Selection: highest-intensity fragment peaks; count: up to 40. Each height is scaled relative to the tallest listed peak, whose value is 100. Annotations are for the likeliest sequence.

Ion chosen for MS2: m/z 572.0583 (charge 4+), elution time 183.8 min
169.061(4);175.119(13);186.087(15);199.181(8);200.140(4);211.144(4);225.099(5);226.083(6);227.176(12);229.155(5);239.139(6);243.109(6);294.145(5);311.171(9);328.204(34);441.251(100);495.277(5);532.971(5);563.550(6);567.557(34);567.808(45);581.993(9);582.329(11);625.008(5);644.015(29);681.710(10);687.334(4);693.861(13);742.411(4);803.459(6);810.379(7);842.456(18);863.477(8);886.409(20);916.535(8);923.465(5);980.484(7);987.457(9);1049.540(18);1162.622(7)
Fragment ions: y(1) at 175.119, y(5)(2+) at 328.204, y(7)(2+) at 441.251, y(12)(2+) at 742.411, y(12)(3+) at 495.277, y(13)(3+) at 532.971, y(14)(3+) at 581.993, y(15)(3+) at 625.008, y(16)(3+) at 644.015, y(17)(3+) at 681.710, b(2) at 243.109, b(2)-18 at 225.099, b(2)-17 at 226.083, b(12)-18(2+) at 693.861, parent-18(4+) at 567.557, parent-17(4+) at 567.808, y(14)(3+) M+1 at 582.329
Best candidate: QNIGEFLFALRDPEPQVRR
Estimated probability: 0.99
Mods: none | Error: -1.6 ppm | Intensity explained: 63% | Bond coverage: 9 of 18 | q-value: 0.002 | Organism: Drosophila melanogaster | Precursor neutral mass: 2284.204 Da

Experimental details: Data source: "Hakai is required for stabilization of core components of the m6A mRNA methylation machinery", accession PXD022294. The specimen is from Drosophila melanogaster. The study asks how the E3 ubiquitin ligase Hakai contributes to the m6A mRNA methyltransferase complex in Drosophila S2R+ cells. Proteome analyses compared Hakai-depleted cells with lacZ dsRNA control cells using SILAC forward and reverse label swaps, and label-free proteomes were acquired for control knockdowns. The digesting enzyme was trypsin. Acquired on Q Exactive Plus with HCD.